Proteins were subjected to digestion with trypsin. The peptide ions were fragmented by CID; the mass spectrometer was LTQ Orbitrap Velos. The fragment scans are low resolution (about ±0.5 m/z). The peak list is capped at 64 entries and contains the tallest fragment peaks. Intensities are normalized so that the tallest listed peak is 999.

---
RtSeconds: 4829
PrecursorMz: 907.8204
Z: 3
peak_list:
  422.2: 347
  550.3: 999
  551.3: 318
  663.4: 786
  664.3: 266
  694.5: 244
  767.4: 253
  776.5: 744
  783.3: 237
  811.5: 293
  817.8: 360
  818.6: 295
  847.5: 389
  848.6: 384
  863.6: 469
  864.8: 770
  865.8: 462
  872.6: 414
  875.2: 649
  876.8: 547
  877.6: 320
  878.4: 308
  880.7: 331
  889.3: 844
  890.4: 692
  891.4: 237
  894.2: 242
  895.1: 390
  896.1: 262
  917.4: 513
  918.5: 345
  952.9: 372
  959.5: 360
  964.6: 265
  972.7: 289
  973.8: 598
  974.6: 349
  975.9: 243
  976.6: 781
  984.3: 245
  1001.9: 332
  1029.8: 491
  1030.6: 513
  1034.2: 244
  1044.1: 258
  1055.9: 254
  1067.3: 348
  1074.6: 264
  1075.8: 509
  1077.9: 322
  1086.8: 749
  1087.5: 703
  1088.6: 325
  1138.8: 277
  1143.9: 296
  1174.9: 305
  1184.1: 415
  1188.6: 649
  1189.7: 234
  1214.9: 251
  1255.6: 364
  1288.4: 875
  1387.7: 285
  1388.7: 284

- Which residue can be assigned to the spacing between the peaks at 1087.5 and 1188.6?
  The interval measures 101.1 and matches threonine (T), residue mass 101.0.

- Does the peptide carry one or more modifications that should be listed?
  No, there is none to report.

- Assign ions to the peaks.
  422.2 y3, 550.3 y4, 663.4 y5, 776.5 y6, 847.5 y7, 976.6 y8, 767.4 y15++, 817.8 y16++, 952.9 y19++, 1184.1 y23++, 917.4 b9, 1087.5 b11, 1188.6 b12, 1387.7 b15, 973.8 b21++, 1086.8 b23++, 1214.9 b25++, 1288.4 b26++, 894.2 y18-H2O++, 964.6 b21-H2O++, 694.5 b15++ or y13-H2O++, 1075.8 y21++ or y9, 551.3 y4 isotope, 664.3 y5 isotope, 918.5 b9 isotope, 1088.6 b11 isotope, 1189.7 b12 isotope, 1388.7 b15 isotope

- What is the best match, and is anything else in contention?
  VNAASEFVVGLTGAASATVEALIQQFK, 99%

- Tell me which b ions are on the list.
  b9, b11, b12, b15, b21, b23, b25 and b26.